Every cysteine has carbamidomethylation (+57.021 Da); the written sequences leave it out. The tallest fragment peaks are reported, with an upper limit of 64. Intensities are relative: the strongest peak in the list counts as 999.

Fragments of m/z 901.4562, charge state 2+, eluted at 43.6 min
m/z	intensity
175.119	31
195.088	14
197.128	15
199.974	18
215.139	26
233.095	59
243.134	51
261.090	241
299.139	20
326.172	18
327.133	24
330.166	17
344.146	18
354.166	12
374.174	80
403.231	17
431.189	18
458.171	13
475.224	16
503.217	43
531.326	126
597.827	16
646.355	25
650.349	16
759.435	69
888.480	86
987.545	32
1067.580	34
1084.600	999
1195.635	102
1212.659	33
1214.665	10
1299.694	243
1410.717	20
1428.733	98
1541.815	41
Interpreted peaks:
175.12  y1 +R
403.23  y3 +VE
531.33  y4 +K
646.36  y5 +D
759.44  y6 +L
888.48  y7 +E
987.55  y8 +V
1084.60  y9 +P
1212.66  y10 +Q
1299.69  y11 +S
650.35  y11++
1428.73  y12 +E
1541.82  y13 +I
261.09  b2 +ME
374.17  b3 +I
503.22  b4 +E
1067.58  y9-NH3
1195.64  y10-NH3
597.83  y10-H2O++
1410.72  y12-H2O
233.10  a2
475.22  a4
197.13  internal PV
215.14  internal EI-CO
243.13  internal EI
326.17  internal PVE
330.17  internal IES
Rank 1: MEIESQPVELDKVER
Match confidence: almost certain
Elemental formula: C76H128N20O28S
Backbone bonds with an ion: 12 of 14
Source protein: Chaperone protein ClpB (clpB, A0AAE6ITN5)
Residues: 403-417
Observed mass: 1800.898 Da

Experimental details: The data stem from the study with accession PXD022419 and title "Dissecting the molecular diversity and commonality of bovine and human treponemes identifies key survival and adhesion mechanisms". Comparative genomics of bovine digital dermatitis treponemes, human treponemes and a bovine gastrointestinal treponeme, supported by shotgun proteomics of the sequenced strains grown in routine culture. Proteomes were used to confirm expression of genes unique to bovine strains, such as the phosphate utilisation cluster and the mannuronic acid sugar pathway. Experimental condition: organism: Treponema phagedenis; material: cell pellet. Digested with trypsin. Instrument of acquisition: Q Exactive.